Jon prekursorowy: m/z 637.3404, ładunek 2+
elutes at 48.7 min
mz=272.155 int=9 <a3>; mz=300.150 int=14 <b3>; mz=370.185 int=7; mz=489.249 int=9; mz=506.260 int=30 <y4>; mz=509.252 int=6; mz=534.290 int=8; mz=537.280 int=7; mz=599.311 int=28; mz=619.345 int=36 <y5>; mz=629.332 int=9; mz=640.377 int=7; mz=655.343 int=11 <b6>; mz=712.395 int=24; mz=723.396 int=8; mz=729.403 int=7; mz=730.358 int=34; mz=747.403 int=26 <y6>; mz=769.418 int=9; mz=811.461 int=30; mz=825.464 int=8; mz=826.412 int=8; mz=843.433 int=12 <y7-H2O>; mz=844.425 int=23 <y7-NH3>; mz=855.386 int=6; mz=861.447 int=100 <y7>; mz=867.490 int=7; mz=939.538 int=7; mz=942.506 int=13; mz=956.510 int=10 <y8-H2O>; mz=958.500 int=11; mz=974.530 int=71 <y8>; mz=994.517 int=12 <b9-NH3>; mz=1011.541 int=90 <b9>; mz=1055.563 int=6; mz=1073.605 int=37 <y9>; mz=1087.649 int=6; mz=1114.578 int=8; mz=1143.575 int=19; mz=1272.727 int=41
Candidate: AEVLNQLKDML
How sure: very high, 99%
Precursor mass error: -6.7 ppm
Organism: Homo sapiens
Order not fixed by the main ion series: A1-E2, K8-D9, M10-L11

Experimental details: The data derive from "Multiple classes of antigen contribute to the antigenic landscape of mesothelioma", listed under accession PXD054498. Source organism: Homo sapiens. Experimental condition: material: pleural effusion cells; clinical group: epithelioid malignant pleural mesothelioma; extract: HLA class I peptides (W6/32 immunoprecipitation). Protease: none. Instrument of acquisition: Bruker Daltonics timsTOF series.